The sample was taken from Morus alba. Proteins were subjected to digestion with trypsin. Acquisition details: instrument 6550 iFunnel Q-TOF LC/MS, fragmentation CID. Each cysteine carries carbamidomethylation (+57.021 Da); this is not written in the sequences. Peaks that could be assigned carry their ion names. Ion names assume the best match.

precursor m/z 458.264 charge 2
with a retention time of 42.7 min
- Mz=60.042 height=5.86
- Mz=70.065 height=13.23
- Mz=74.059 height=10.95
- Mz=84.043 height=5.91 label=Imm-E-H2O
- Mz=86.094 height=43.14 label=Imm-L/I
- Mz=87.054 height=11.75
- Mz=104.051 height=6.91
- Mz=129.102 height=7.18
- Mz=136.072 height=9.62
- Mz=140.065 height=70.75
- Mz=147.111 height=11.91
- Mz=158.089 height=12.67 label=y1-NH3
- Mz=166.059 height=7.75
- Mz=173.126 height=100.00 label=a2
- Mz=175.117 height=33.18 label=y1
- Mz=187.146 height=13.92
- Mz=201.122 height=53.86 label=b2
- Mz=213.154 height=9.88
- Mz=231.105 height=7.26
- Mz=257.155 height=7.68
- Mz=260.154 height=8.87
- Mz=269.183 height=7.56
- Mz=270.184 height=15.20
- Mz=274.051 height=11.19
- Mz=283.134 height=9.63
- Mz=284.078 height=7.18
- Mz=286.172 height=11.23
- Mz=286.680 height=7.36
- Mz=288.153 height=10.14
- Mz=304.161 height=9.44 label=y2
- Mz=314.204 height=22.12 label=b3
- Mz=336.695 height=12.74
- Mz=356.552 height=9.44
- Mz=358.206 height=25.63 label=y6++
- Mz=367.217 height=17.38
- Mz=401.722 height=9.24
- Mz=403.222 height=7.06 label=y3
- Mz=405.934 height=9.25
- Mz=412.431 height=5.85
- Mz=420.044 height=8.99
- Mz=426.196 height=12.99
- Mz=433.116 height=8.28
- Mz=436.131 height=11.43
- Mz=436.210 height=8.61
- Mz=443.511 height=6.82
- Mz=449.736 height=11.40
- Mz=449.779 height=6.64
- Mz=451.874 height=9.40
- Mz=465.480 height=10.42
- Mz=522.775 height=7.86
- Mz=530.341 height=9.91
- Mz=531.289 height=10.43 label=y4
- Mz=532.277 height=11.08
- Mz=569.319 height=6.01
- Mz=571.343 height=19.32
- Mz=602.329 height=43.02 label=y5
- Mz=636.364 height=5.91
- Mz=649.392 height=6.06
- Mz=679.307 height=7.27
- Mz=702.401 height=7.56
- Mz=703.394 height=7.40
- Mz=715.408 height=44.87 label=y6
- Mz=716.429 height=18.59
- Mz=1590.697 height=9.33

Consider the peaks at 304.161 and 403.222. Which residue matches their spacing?
Gap of 99.061 observed, consistent with residue mass 99.068 for valine (V).

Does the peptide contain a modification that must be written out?
None to report.

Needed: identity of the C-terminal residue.
Arginine (R)

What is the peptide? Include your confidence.
  SLLAQVER (0.90)